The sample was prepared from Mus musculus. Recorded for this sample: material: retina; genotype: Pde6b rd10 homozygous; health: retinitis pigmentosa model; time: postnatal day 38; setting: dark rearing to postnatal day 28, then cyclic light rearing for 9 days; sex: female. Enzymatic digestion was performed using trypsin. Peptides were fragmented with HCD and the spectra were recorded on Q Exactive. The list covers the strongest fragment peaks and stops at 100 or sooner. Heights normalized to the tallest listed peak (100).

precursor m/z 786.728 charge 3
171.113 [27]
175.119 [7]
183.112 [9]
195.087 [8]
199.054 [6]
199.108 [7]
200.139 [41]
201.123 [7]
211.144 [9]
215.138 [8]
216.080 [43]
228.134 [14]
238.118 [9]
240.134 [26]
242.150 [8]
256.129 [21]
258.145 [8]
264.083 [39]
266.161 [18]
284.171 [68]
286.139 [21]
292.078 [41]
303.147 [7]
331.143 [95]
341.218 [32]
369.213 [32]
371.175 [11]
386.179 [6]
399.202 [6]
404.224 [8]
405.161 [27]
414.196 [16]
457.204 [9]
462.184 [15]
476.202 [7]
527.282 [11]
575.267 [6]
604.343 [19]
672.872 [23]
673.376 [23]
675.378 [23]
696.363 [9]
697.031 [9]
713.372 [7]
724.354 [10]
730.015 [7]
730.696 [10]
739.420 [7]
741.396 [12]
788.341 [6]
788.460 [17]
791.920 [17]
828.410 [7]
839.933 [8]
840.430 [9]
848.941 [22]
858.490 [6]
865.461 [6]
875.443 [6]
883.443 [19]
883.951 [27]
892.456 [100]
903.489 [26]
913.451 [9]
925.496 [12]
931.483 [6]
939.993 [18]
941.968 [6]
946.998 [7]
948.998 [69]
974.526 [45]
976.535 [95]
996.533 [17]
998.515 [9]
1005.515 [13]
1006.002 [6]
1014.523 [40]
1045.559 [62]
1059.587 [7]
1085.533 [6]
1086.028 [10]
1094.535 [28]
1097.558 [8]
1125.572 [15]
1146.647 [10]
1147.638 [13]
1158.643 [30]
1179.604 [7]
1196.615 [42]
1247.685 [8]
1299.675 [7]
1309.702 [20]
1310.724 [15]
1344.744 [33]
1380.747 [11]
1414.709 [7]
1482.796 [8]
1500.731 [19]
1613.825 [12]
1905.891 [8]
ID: AVC[+57.0215]MLSNTTAIAEAWARLDHK, 0.99
Calculated monoisotopic mass: 2357.1620 Da | Share of listed intensity explained: 42% | Cleavages seen: 16 of 20 | Measured neutral mass: 2357.162 Da | Stretches of unproven order: A1-V2, A16-L18, H20-K21
Marked peaks: 284.171 y2; 399.202 y3; 739.420 y6; 925.496 y7; 996.533 y8; 1125.572 y9; 1196.615 y10; 1309.702 y11; 1380.747 y12; 741.396 y13 2+; 791.920 y14 2+; 848.941 y15 2+; 892.456 y16 2+; 948.998 y17 2+; 1014.523 y18 2+; 1094.535 y19 2+; 171.113 b2; 331.143 b3; 462.184 b4; 575.267 b5; 266.161 y2-H2O; 839.933 y15-H2O 2+; 840.430 y15-NH3 2+; 883.443 y16-H2O 2+; 883.951 y16-NH3 2+; 939.993 y17-H2O 2+; 1005.515 y18-H2O 2+; 1006.002 y18-NH3 2+; 1085.533 y19-H2O 2+; 1086.028 y19-NH3 2+; 303.147 a3; 405.161 int C[+57.0215]ML